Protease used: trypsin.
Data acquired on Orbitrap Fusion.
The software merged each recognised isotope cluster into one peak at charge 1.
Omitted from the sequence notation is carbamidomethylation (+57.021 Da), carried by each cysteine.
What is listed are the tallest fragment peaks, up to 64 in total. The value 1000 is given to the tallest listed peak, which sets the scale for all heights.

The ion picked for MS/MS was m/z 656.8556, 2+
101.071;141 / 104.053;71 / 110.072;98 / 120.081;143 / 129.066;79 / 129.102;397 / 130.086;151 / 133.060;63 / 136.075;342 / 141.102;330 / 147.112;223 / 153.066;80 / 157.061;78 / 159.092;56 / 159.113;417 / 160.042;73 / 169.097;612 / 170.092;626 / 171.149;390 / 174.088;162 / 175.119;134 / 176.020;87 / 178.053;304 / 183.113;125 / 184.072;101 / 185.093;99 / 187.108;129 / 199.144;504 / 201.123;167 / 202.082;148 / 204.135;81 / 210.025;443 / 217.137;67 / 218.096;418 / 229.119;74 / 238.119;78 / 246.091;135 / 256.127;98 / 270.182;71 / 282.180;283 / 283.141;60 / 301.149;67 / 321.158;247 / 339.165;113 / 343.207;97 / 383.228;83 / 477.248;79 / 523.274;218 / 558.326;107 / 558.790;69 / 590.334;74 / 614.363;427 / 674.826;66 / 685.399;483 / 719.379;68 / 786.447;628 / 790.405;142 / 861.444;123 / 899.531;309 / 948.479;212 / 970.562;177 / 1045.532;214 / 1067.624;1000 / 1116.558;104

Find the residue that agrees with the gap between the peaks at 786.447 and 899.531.
Gap of 113.084 observed, consistent with residue mass 113.084 for leucine or isoleucine (L/I).

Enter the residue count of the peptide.
13 residues long.

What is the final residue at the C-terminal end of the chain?
Arginine (R)

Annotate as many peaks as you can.
y1 +R: 175.119
y3 +PA: 343.207
y6 +GTL: 614.363
y7 +A: 685.399
y8 +T: 786.447
y9 +L: 899.531
y10 +A: 970.562
y11 +P: 1067.624
b2 +NM: 246.091
a2: 218.096
internal PAL: 282.180
internal PALT: 383.228
M immonium: 104.053

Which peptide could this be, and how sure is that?
NMPALTAGTLPAR
Match confidence: 99%
Could also be: n/a

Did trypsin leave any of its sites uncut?
Count: 0.

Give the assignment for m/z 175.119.
The ion at m/z 175.119 is y1, corresponding to the last residue (R), charge 1+.

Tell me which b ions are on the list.
b2.

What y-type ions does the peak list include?
y1, y3, y6, y7, y8, y9, y10 and y11.